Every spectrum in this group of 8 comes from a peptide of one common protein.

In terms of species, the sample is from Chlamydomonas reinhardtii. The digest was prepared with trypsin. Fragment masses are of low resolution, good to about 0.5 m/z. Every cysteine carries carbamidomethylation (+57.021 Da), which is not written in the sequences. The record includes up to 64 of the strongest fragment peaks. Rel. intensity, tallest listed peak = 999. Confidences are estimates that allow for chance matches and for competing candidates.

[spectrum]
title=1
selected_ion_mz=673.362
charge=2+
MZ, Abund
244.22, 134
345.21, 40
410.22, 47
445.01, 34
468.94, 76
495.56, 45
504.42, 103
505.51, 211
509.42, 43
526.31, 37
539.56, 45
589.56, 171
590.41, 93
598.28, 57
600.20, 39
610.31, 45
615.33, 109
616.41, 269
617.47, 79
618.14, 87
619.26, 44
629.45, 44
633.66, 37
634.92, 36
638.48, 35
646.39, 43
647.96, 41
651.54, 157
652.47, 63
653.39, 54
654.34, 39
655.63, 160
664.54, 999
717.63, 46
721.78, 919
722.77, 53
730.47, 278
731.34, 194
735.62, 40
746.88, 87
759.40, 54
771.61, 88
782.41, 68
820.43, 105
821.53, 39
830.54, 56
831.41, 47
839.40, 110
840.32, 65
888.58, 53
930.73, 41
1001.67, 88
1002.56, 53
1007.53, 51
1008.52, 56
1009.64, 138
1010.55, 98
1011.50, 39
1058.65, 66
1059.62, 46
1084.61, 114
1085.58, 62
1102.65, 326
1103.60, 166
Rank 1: RVIMDDTGLTPK, 0.99
Assigned peaks:
244.22  y2
345.21  y3
616.41  y6
615.33  b5
730.47  b6
831.41  b7
888.58  b8
1001.67  b9
1102.65  b10
1084.61  b10-H2O
664.54  precursor-H2O 2+
617.47  y6 13C
1002.56  b9 13C
1103.60  b10 13C

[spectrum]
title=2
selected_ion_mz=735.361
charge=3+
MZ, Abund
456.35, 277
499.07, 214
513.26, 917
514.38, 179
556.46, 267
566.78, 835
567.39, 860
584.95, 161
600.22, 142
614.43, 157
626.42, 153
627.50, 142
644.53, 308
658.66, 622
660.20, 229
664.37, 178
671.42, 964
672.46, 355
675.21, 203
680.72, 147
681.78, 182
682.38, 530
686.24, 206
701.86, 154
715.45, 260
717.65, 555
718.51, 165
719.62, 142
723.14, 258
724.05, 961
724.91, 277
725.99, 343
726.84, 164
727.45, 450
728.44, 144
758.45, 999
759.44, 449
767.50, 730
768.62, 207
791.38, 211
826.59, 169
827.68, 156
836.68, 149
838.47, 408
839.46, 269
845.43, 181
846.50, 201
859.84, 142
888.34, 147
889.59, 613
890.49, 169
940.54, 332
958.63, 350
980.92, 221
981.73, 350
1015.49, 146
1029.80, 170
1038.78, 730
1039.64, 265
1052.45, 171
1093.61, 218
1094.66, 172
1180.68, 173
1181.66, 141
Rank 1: KDWLASHWSGFMSPAQLSR, 0.99
Assigned peaks:
671.42  y6
758.45  y7
889.59  y8
1093.61  y10
1180.68  y11
888.34  y16 2+
980.92  y17 2+
1038.78  y18 2+
614.43  b5
838.47  b7
584.95  b10 2+
658.66  b11 2+
724.05  b12 2+
767.50  b13 2+
1015.49  b18 2+
556.46  b9 2+ or y5-H2O
672.46  y6 13C
759.44  y7 13C
839.46  b7 13C
890.49  y8 13C
1094.66  y10 13C
1181.66  y11 13C

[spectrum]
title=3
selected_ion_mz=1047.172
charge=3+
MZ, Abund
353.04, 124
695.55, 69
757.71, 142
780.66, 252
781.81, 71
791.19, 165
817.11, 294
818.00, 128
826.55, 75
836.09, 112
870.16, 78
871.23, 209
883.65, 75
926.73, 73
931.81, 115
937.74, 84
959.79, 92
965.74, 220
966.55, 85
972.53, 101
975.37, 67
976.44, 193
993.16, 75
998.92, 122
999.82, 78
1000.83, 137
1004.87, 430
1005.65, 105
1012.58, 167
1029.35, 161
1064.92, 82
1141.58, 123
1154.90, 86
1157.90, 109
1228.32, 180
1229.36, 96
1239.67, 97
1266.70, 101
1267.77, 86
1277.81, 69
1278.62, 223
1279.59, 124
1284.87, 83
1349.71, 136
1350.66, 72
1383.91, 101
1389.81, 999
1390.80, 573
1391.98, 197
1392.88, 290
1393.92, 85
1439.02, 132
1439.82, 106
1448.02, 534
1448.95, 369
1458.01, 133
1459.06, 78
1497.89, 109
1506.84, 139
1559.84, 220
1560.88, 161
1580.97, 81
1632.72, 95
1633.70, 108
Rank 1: KPMSQIFSEFAGKEPIAHEGEYTGSGDVK, 0.99
Assigned peaks:
826.55  y8
1012.58  y10
1141.58  y11
1278.62  y12
1349.71  y13
1559.84  y15
780.66  y15 2+
937.74  y18 2+
1154.90  y22 2+
1228.32  y23 2+
1284.87  y24 2+
1458.01  y27 2+
1004.87  y28 3+
1266.70  b11
1580.97  b14
791.19  b14 2+
931.81  b17 2+
1064.92  b19 2+
1157.90  b21 2+
1389.81  b26 2+
1448.02  b27 2+
965.74  b27 3+
836.09  y16-H2O 2+
1439.02  b27-H2O 2+
1267.77  b11 13C
1279.59  y12 13C
1350.66  y13 13C
1560.88  y15 13C

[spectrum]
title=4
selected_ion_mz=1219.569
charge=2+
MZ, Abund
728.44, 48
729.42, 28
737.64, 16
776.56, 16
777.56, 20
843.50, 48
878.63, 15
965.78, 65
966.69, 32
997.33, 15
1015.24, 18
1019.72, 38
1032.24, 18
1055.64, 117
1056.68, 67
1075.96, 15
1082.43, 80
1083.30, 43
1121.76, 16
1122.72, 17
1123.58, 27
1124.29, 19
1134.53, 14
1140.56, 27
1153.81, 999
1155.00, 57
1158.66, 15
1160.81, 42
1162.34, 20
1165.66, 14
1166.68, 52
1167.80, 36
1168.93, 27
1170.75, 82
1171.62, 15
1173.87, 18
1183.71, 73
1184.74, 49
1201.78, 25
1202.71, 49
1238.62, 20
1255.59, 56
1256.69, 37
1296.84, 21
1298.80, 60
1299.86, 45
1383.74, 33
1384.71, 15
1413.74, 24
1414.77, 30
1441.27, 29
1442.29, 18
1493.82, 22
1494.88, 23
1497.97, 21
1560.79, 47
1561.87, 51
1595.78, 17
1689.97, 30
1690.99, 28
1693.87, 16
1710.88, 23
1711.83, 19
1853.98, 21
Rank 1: CKSPLYEFDDQPDDANIVGVR, 0.99
Assigned peaks:
728.44  y7
843.50  y8
1055.64  y10
1183.71  y11
1298.80  y12
1413.74  y13
1560.79  y14
1689.97  y15
1140.56  b9
1255.59  b10
1383.74  b11
1595.78  b13
1710.88  b14
1165.66  y11-H2O
1166.68  y11-NH3
1123.58  b9-NH3
1238.62  b10-NH3
729.42  y7 13C
1056.68  y10 13C
1167.80  y11-NH3 13C
1184.74  y11 13C
1256.69  b10 13C
1299.86  y12 13C
1384.71  b11 13C
1561.87  y14 13C
1690.99  y15 13C
1711.83  b14 13C

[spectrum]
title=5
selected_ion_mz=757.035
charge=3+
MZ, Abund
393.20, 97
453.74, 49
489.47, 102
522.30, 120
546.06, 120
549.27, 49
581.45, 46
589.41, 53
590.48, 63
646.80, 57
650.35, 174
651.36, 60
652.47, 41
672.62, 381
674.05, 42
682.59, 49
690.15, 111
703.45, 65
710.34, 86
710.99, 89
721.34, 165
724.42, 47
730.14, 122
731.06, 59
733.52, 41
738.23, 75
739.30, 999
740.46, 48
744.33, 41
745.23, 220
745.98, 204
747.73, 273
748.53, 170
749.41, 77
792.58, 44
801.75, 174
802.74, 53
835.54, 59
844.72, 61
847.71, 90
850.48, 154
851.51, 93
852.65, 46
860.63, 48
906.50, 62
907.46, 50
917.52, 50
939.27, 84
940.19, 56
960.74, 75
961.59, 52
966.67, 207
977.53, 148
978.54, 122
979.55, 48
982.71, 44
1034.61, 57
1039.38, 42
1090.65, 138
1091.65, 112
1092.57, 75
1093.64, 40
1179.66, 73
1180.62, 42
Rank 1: LAM[Oxidation]SPFTAAAISNQTVQESMR, 0.99
Assigned peaks:
393.20  y3
522.30  y4
650.35  y5
850.48  y7
978.54  y8
1179.66  y10
590.48  y10 2+
682.59  y12 2+
835.54  b8
906.50  b9
977.53  b10
489.47  b10 2+
1090.65  b11
546.06  b11 2+
589.41  b12 2+
710.34  b14 2+
939.27  b18 2+
982.71  b19 2+
801.75  b16-H2O 2+
651.36  y5 13C
851.51  y7 13C
979.55  y8 13C
1091.65  b11 13C
1180.62  y10 13C

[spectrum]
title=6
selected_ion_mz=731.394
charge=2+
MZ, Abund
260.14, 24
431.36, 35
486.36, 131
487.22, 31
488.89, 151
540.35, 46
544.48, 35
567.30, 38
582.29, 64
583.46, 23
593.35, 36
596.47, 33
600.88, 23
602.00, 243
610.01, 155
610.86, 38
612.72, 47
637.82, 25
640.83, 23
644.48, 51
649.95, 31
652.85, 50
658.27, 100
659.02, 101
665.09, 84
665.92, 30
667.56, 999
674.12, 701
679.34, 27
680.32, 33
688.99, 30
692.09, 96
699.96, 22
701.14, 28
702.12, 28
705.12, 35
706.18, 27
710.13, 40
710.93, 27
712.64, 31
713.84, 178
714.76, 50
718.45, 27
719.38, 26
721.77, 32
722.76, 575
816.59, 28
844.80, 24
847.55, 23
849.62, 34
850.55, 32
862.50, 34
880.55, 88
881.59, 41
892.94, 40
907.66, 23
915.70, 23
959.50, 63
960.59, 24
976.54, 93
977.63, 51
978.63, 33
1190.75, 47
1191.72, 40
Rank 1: DRGPRPPAEPEIK, 0.99
Assigned peaks:
260.14  y2
486.36  y4
880.55  y8
1190.75  y11
674.12  y12 2+
582.29  b5
679.34  b6
847.55  b8
976.54  b9
488.89  b9 2+
602.00  b11 2+
658.27  b12 2+
862.50  y8-H2O
665.09  y12-H2O 2+
959.50  b9-NH3
722.76  precursor-H2O 2+
487.22  y4 13C
583.46  b5 13C
881.59  y8 13C
960.59  b9-NH3 13C
977.63  b9 13C
1191.72  y11 13C

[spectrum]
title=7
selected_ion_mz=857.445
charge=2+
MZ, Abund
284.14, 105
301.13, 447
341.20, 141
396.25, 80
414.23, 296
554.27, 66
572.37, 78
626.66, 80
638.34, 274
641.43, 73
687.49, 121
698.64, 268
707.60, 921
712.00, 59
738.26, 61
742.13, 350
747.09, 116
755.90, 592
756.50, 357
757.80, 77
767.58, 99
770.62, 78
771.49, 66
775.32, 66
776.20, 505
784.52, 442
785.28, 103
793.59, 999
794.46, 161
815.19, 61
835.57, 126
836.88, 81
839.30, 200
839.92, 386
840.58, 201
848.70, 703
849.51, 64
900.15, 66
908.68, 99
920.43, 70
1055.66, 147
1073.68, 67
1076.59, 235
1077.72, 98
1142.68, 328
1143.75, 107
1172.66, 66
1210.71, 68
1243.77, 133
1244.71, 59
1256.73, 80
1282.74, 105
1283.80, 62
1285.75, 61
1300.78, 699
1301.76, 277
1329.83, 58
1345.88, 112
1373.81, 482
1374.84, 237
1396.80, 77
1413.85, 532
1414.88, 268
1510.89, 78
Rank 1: YHLGTSFNRPTVHGK, 0.99
Assigned peaks:
341.20  y3
638.34  y6
908.68  y8
1055.66  y9
1142.68  y10
1243.77  y11
1300.78  y12
1413.85  y13
707.60  y13 2+
776.20  y14 2+
301.13  b2
414.23  b3
572.37  b5
920.43  b8
1076.59  b9
1373.81  b12
687.49  b12 2+
1510.89  b13
755.90  b13 2+
784.52  b14 2+
1282.74  y12-H2O
1396.80  y13-NH3
698.64  y13-H2O 2+
284.14  b2-NH3
396.25  b3-H2O
554.27  b5-H2O
641.43  b6-H2O
1256.73  b11-H2O
848.70  precursor-H2O 2+
1077.72  b9 13C
1143.75  y10 13C
1244.71  y11 13C
1301.76  y12 13C
1374.84  b12 13C
1414.88  y13 13C

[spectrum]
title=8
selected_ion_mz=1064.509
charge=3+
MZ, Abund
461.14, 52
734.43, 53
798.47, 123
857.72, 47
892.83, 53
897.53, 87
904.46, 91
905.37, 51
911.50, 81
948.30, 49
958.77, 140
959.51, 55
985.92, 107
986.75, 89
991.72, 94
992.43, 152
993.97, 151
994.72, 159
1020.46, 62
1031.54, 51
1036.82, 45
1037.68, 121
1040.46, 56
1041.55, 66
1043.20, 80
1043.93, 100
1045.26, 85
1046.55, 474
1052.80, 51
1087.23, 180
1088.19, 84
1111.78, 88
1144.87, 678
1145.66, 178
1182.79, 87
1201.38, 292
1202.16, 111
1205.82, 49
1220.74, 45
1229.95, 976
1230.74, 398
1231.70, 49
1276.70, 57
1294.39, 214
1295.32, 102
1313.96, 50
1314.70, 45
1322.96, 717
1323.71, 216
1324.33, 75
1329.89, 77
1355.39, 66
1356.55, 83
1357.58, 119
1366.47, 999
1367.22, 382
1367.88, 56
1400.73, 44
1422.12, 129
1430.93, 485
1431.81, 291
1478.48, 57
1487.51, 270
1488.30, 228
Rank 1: AM[Oxidation]IESGEGLDWAMAEALAFATLVSEGNHVR, 0.99
Assigned peaks:
798.47  y7
897.53  y8
1111.78  y10
1182.79  y11
1400.73  y13
892.83  y17 2+
958.77  y18 2+
993.97  y19 2+
1087.23  y20 2+
1144.87  y21 2+
1201.38  y22 2+
1229.95  y23 2+
1294.39  y24 2+
1322.96  y25 2+
1366.47  y26 2+
911.50  y26 3+
1430.93  y27 2+
1487.51  y28 2+
461.14  b4
734.43  b7
904.46  b9
1276.70  b12
992.43  y9-H2O
1220.74  y23-H2O 2+
905.37  b9 13C

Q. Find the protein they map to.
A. 2-oxoglutarate dehydrogenase, mitochondrial (CHLRE_12g537200v5, A0A2K3D581).

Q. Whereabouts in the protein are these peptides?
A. LAMSPFTAAAISNQTVQESMR (109-129), KPMSQIFSEFAGKEPIAHEGEYTGSGDVK (318-346), YHLGTSFNRPTVHGK (347-361), KDWLASHWSGFMSPAQLSR (578-596), AMIESGEGLDWAMAEALAFATLVSEGNHVR (636-665), CKSPLYEFDDQPDDANIVGVR (867-887), RVIMDDTGLTPK (890-901), DRGPRPPAEPEIK (902-914).

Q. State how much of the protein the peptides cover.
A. 160 of 1042 amino acid residues (15%).